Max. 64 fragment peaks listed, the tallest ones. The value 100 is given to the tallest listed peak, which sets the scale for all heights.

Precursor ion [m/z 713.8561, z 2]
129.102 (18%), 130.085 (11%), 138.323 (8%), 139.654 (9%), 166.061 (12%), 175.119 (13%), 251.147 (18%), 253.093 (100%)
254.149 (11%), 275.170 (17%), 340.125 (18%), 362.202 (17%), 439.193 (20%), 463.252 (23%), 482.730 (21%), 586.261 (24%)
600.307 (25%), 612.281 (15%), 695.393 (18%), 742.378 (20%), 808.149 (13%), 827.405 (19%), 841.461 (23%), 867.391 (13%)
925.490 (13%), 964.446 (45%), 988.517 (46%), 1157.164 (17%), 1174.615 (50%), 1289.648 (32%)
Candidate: HDSVFVAAHTSAGK
How sure: very high
Calculated monoisotopic mass: 1425.7001 Da; Mass error: -1.7 ppm; Share of listed intensity explained: 70%; Protein: Superkiller complex protein 2 (SKIC2, Q15477); Location: 325-338; Species: Homo sapiens; Precursor neutral mass: 1425.698 Da
Fragment ions: 129.102 (y1-H2O) | 130.085 (y1-NH3) | 253.093 (b2) | 275.170 (y3) | 340.125 (b3) | 362.202 (y4) | 439.193 (b4) | 463.252 (y5) | 482.730 (b9++) | 586.261 (b5) | 600.307 (y6) | 742.378 (y8) | 827.405 (b8) | 841.461 (y9) | 988.517 (y10) | 1174.615 (y12) | 1289.648 (y13)

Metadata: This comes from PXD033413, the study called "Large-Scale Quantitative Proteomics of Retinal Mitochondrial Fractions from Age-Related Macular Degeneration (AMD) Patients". The sample was sourced from Homo sapiens. Conditions of this sample: material: retinal pigment epithelium, organelle-enriched fraction; clinical group: no AMD (Minnesota Grading System stage 1). Protein cleavage by trypsin. MS/MS acquired on Orbitrap Fusion Lumos.